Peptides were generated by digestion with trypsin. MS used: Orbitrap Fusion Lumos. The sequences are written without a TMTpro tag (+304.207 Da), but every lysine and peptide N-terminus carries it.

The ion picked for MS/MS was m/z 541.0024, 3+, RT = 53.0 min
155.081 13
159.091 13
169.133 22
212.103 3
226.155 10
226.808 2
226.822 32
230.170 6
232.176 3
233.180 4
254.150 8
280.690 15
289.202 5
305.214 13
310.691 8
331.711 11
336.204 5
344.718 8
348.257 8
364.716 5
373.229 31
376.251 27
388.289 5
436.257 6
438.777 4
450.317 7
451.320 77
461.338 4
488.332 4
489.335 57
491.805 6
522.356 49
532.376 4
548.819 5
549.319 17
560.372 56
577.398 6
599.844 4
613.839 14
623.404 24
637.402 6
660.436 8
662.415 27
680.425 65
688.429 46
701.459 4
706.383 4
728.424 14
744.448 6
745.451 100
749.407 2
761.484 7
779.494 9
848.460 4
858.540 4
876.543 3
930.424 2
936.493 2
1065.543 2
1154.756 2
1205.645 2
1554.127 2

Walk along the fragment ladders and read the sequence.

Precursor m/z = 541.0024, charge = 3+, neutral mass = 1619.985 Da.

Take water plus a proton (19.018) as the start and read the y series from the C-terminus:
y1 451.320: +432.302 = K(+304.21)
y2 522.356: +71.036 = A
y3 623.404: +101.048 = T
y4 680.425: +57.021 = G
y5 779.494: +99.069 = V
y6 876.543: +97.049 = P
Spacing between the final y ion and MH+: 744.45 = a gap that this step does not resolve

Series: b; read from: N-terminus; start: a proton (1.007):
b1 376.251: +375.244 = A with the terminal +304.21
b2 489.335: +113.084 = L/I
b3 560.372: +71.037 = A
b4 688.429: +128.057 = Q
b5 745.451: +57.022 = G

The assignment is ALAQGPVGTAK, and calculation gives its mass as 1619.986 Da. The steps do not tell L from I, so the letters chosen there are not shown by the ladders.

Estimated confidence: 0.99
Matched peaks: 451.320: y1 | 522.356: y2 | 623.404: y3 | 680.425: y4 | 779.494: y5 | 876.543: y6 | 438.777: y6++ | 376.251: b1 | 489.335: b2 | 560.372: b3 | 688.429: b4 | 745.451: b5 | 662.415: y4-H2O | 331.711: y4-H2O++ | 761.484: y5-H2O | 858.540: y6-H2O | 728.424: b5-NH3 | 348.257: a1 | 461.338: a2 | 532.376: a3 | 660.436: a4 | 155.081: int GP | 254.150: int GPV | 305.214: intact tag